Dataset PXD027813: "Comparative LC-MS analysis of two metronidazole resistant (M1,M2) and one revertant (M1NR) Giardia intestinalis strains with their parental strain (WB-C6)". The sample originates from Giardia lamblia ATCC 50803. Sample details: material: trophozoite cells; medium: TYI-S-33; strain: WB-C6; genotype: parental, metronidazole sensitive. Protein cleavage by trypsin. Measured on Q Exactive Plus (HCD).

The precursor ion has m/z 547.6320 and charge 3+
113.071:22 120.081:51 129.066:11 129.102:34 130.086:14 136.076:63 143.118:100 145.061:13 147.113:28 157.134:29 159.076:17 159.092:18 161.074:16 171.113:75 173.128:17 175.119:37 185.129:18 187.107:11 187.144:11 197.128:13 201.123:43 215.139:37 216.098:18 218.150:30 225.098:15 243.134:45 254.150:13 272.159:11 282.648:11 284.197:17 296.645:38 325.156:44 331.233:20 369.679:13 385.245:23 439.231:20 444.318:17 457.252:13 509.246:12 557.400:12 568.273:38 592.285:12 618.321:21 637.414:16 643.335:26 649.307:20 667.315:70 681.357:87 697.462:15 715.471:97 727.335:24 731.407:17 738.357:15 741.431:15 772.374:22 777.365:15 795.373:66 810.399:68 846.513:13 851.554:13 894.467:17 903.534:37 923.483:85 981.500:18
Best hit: HSLGGGTGAGMGTLLIAK
Match confidence: very strong, 99%
PTMs: none
Matched intensity: 40%
Neutral mass: 1639.874 Da
Specificity: one end was not made by the enzyme
Residues whose order the peaks leave open: H1-S2, L3-G6, T7-G8, G12-T13
Assignments: 715.471 y(7), 667.315 b(8), 795.373 b(10), 325.156 b(8)-H2O²⁺, 201.123 y(2)-NH3, 296.645 b(7)-H2O²⁺, 903.534 y(9), 129.102 y(1)-H2O, 218.150 y(2), 147.113 y(1), 385.245 int. GTLL, 331.233 y(3), 649.307 b(8)-H2O, 216.098 int. GGT, 444.318 y(4), 697.462 y(7)-H2O, 777.365 b(10)-H2O, 738.357 b(9), 225.098 b(2), 130.086 y(1)-NH3, 369.679 b(9)²⁺, 846.513 y(8), 254.150 int. GTL-H2O, 557.400 y(5), 592.285 b(7)-H2O, 509.246 b(6), 272.159 int. GTL